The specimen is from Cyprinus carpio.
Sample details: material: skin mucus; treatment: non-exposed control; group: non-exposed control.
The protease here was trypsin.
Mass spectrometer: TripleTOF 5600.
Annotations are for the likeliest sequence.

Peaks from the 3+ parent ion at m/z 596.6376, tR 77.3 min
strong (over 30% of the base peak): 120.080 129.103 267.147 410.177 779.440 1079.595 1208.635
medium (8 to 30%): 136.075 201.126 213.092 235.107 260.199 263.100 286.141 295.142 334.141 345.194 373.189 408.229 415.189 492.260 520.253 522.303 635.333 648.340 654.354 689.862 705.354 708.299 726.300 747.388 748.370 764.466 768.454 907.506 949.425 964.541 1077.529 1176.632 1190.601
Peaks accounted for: 260.199 (y2 +KL); 779.440 (y7); 1079.595 (y10 +DGK); 1208.635 (y11 +E); 654.354 (y12²⁺ +V); 689.862 (y13²⁺ +A); 747.388 (y14²⁺ +D); 295.142 (b2 +FF); 410.177 (b3 +D); 1190.601 (y11-H2O); 267.147 (a2); 286.141 (internal DAV); 334.141 (internal FDA); 373.189 (internal PGAF); 120.080 (imm. F)
Best hit: FFDAVEDGKPGAFFKL
Est. probability: 0.90
Not ruled out: nothing close
Theoretical neutral mass: 1786.8930 Da
Mass error: -1.1 ppm
Bond coverage: 7 of 15
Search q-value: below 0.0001
Precursor neutral mass: 1786.891 Da
Residues the ladder does not order: D7-K9, P10-F14, K15-L16